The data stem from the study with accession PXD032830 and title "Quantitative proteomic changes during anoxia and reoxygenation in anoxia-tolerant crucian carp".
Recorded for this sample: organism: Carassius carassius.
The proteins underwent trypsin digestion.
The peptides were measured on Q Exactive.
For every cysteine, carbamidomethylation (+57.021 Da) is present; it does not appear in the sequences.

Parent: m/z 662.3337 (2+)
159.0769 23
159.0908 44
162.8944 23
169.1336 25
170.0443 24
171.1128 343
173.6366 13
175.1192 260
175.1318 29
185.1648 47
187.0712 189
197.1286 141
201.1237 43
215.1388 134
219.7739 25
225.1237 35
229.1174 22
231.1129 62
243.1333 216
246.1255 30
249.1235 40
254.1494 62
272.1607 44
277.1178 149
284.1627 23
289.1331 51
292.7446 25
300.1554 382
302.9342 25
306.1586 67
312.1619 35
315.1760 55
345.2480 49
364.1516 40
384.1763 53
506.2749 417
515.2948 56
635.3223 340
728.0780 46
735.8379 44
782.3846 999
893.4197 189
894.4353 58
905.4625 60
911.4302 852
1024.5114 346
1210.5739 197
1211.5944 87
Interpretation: LGELEFESLMR
Assignment confidence: 0.99
Next best: n/a
Formula: C58H94N14O19S
Theoretical neutral mass: 1322.6540 Da
Error: -0.9 ppm
Observed mass: 1322.653 Da
Order taken from the database: S8-L9
Ions assigned:
159.0769  internal GE-CO
171.1128  b2
175.1192  y1
187.0712  internal GE
201.1237  internal SL
215.1388  internal EL-CO
225.1237  internal EL-H2O
243.1333  internal EL
249.1235  internal EF-CO
272.1607  a3
277.1178  internal EF
289.1331  y2-NH3
300.1554  b3
306.1586  y2
364.1516  internal FES
506.2749  y4
635.3223  y5
782.3846  y6
893.4197  y7-H2O
911.4302  y7
1024.5114  y8
1210.5739  y10